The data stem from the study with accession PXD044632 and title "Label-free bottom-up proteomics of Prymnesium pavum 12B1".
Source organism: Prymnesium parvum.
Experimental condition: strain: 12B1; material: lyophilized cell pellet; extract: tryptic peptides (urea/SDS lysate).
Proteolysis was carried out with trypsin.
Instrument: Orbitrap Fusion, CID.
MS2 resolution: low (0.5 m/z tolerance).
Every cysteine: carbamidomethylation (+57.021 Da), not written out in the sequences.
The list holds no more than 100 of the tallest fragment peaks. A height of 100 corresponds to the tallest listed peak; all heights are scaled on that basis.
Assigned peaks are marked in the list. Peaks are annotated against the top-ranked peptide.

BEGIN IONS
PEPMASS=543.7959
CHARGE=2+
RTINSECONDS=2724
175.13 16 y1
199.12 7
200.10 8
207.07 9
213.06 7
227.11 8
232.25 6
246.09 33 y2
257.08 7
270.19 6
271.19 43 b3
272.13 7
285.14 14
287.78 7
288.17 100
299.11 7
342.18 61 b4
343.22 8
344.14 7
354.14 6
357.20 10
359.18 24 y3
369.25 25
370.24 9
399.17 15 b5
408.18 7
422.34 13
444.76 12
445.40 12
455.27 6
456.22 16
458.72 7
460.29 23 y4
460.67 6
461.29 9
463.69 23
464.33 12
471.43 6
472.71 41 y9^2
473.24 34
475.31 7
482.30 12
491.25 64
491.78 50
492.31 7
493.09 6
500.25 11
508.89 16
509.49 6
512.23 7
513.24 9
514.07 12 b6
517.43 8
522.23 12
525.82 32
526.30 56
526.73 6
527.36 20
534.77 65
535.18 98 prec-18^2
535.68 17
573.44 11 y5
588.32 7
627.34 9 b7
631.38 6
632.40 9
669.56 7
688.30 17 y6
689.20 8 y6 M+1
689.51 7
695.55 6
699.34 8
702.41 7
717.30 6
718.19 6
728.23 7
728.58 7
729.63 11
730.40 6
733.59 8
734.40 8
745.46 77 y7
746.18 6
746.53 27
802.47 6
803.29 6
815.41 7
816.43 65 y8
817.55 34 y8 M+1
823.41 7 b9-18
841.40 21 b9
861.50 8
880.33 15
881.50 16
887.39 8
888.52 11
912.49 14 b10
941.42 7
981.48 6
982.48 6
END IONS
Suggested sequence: AAQAGDLTLAR [near certain, 99%]
Modifications: none; Theoretical neutral mass: 1085.5829 Da; Matched intensity: 37%; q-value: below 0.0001; Protein: J domain-containing protein (AB1Y20_004183, A0AB34J8Z5); Protein positions: 16-26; Taxon: Prymnesium parvum; Observed mass: 1085.577 Da; Order not shown by the fragments: none